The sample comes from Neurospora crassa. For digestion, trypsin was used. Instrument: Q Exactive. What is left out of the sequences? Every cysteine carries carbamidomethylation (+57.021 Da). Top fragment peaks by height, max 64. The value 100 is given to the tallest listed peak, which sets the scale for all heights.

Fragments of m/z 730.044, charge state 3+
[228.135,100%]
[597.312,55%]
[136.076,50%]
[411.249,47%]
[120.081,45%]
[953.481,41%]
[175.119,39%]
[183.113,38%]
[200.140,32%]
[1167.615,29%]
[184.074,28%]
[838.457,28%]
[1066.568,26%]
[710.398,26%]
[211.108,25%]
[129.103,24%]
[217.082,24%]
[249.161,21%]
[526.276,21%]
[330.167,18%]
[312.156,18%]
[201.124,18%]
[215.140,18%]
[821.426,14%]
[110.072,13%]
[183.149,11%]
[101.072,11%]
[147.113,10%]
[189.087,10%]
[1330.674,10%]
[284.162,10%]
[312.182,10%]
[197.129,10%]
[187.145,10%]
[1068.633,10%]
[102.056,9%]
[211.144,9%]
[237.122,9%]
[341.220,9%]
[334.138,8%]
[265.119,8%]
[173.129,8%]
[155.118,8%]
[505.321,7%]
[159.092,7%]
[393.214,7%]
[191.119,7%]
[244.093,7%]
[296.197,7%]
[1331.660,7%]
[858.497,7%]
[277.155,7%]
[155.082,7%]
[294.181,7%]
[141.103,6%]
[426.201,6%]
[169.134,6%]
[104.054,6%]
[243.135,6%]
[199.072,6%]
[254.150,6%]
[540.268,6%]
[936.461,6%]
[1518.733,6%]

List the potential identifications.
INLSELSTYTLDQIADVHR
Assignment confidence: 99%
Not ruled out: n/a

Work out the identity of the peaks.
228.135 b2 | 597.312 y5 | 136.076 immonium Y | 411.249 y3 | 953.481 y8 | 175.119 y1 | 183.113 internal LS-H2O | 200.140 a2 | 1167.615 y10 | 838.457 y7 | 1066.568 y9 | 710.398 y6 | 211.108 b2-NH3 | 217.082 internal SE | 526.276 y4 | 330.167 internal LSE | 312.156 internal LSE-H2O | 201.124 internal LS | 215.140 internal TL | 821.426 y7-NH3 | 110.072 immonium H | 101.072 immonium Q | 189.087 internal ST | 1330.674 y11 | 312.182 y2 | 197.129 internal TL-H2O | 187.145 internal TL-CO | 102.056 immonium E | 237.122 internal TY-CO | 341.220 b3 | 265.119 internal TY | 173.129 internal LS-CO | 244.093 internal DQ | 243.135 internal EL | 199.072 internal SE-H2O | 540.268 b5-NH3 | 936.461 y8-NH3

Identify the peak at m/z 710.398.
m/z 710.398 = y6; the last 6 residues (IADVHR), charge 1+.

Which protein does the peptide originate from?
Ankyrin repeat protein nuc-2 (nuc-2, Q01317), residues 796 to 814.

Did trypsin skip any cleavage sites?
It has none.

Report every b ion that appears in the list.
b2 and b3.